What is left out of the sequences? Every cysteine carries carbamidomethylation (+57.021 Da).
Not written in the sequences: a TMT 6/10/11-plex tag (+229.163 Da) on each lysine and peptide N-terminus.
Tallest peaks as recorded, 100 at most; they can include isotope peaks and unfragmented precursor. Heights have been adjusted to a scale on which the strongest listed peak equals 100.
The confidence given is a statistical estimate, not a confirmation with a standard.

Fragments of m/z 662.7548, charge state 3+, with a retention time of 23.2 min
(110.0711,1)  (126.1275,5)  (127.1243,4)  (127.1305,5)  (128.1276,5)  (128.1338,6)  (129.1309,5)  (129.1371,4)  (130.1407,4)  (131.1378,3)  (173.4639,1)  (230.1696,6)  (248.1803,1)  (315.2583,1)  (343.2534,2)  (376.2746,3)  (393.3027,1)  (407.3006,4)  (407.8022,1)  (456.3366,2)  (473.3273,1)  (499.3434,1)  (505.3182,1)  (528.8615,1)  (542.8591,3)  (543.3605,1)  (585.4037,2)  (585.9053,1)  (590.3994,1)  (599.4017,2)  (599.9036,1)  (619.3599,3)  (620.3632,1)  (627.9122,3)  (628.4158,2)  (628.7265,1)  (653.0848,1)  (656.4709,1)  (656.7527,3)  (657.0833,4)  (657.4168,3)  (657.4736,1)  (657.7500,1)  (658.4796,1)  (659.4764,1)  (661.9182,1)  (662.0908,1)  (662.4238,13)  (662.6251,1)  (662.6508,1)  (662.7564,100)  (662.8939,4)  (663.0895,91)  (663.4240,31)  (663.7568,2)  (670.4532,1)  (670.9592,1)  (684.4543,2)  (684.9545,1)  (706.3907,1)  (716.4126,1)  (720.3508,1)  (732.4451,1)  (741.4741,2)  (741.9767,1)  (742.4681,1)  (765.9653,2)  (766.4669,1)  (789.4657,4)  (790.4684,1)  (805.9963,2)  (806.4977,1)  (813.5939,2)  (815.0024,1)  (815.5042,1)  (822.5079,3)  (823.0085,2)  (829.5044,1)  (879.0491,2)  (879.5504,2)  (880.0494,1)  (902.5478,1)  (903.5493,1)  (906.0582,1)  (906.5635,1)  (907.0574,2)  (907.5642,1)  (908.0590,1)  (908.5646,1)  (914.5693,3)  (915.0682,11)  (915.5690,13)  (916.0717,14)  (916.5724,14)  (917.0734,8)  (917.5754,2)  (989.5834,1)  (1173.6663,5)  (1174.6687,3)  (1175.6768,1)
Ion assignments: 126.1275 = reporter, 127.1243 = reporter, 127.1305 = reporter, 128.1276 = reporter, 128.1338 = reporter, 129.1309 = reporter, 129.1371 = reporter, 130.1407 = reporter, 131.1378 = reporter, 230.1696 = tag ion, 315.2583 = a1, 343.2534 = b1, 376.2746 = y1, 407.3006 = b3(2+), 407.8022 = b3(2+) M+1, 456.3366 = b2, 499.3434 = b5(2+), 505.3182 = y2, 542.8591 = b6(2+), 543.3605 = b6(2+) M+1, 590.3994 = b7-H2O(2+), 599.4017 = b7(2+), 599.9036 = b7(2+) M+1, 619.3599 = y3, 620.3632 = y3 M+1, 627.9122 = b8(2+), 628.4158 = b8(2+) M+1, 656.7527 = prec-H2O(3+), 657.0833 = prec-NH3(3+), 657.4168 = prec-NH3(3+) M+1, 657.7500 = prec-NH3(3+) M+2, 662.7564 = prec(3+), 663.0895 = prec(3+) M+1, 663.4240 = prec(3+) M+2, 663.7568 = prec(3+) M+3, 684.4543 = b9(2+), 684.9545 = b9(2+) M+1, 732.4451 = y4, 741.4741 = b10(2+), 741.9767 = b10(2+) M+1, 765.9653 = y10(2+), 766.4669 = y10(2+) M+1, 789.4657 = y5, 790.4684 = y5 M+1, 805.9963 = b11(2+), 806.4977 = b11(2+) M+1, 813.5939 = b3, 822.5079 = y11(2+), 823.0085 = y11(2+) M+1, 902.5478 = y6, 903.5493 = y6 M+1, 989.5834 = y7, 1173.6663 = y9, 1174.6687 = y9 M+1, 1175.6768 = y9 M+2
Candidate sequences:
#1 LLKPSSLGLNEK - 99%
Mods: only the fixed ones
Chemical formula: C82[13C]12H163N18[15N]3O24
Monoisotopic mass: 1985.2493 Da
Explained intensity: 75%
Bonds covered: 10 of 11
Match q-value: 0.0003
From protein: Mitochondrial protein (CTHT_0016250, G0S276)
Location: 251-262
Taxon: Chaetomium thermophilum

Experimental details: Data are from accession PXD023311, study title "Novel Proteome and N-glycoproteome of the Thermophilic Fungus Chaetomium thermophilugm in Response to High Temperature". organism=Thermochaetoides thermophila. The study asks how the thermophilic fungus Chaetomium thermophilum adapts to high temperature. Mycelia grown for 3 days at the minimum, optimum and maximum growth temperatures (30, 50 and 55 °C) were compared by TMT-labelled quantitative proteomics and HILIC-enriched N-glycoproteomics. Proteins were proteolysed with trypsin. Spectra were acquired by HCD fragmentation; the instrument was Q Exactive Plus.